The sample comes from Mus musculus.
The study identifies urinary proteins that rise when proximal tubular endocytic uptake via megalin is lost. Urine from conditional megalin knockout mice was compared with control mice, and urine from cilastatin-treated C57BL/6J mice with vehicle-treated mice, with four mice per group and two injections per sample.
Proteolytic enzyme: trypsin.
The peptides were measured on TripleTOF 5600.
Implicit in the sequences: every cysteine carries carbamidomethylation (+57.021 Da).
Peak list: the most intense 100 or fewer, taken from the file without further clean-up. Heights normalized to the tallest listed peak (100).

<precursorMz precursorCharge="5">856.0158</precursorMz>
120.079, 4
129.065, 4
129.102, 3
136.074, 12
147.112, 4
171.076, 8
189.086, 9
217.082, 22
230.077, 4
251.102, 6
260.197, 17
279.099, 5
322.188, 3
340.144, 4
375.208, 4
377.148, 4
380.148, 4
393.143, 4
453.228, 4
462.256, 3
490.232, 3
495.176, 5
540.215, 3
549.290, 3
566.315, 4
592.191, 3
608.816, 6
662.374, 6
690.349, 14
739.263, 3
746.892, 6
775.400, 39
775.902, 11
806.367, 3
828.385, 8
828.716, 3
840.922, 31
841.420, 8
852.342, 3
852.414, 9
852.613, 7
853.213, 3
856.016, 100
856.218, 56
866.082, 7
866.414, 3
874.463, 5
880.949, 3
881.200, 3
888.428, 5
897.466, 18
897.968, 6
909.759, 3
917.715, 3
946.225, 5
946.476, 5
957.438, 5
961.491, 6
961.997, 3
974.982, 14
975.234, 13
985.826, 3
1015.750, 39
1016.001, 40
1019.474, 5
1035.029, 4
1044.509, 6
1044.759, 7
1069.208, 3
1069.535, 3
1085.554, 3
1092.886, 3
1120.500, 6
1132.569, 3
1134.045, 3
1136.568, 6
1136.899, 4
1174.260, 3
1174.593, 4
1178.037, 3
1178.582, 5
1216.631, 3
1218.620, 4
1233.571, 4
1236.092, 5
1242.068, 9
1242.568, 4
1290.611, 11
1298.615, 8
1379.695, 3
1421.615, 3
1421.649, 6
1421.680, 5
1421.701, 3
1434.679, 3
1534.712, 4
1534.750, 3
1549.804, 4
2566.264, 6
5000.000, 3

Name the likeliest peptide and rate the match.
{"TDYDNFLMAHLINEKDGETFQLMGLYGREPDLSSDIK": "99%"}

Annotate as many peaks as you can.
immonium F at 120.08, y1-H2O at 129.10, immonium Y at 136.07, y1 at 147.11, a2 at 189.09, b2 at 217.08, internal-DN at 230.08, internal-DY-CO at 251.10, y2 at 260.20, internal-DY at 279.10, internal-AHL at 322.19, internal-MAH at 340.14, internal-NFL at 375.21, internal-DNF at 377.15, b3 at 380.15, internal-YDN at 393.14, internal-LMAH at 453.23, y4 at 462.26, internal-DNFL at 490.23, b4 at 495.18, internal-YDNF at 540.22, y5 at 549.29, b5-NH3 at 592.19, y11++ at 608.82, y6 at 662.37, y12++ at 690.35, b6-NH3 at 739.26, y13++ at 746.89, y14++ at 775.40, y14++ M+1 at 775.90, b21+++ at 828.39, b21+++ M+1 at 828.72, y15++ at 840.92, y15++ M+1 at 841.42, b7-NH3 at 852.34, precursor-H2O^5 at 852.41, precursor-NH3^5 at 852.61, precursor^5 at 856.02, precursor^5 M+1 at 856.22, b22+++ at 866.08, b22+++ M+1 at 866.41, y8 at 874.46, y16++ at 897.47, y16++ M+1 at 897.97, b23+++ at 909.76, y17++ at 961.49, y17++ M+1 at 962.00, y26+++ at 985.83, y18++ at 1035.03, y28+++ at 1069.21, y28+++ M+1 at 1069.54, y19++ at 1085.55, y29+++ at 1092.89, y30+++ at 1136.57, y30+++ M+1 at 1136.90, y31+++ at 1174.26, y31+++ M+1 at 1174.59, b20++ at 1178.04, y21++ at 1178.58, y11 at 1216.63, b21-NH3++ at 1233.57, y22++ at 1236.09, b21++ at 1242.07, b21++ M+1 at 1242.57, b22++ at 1298.62, y12 at 1379.70, y25++ at 1421.68, b12 at 1434.68, y14 at 1549.80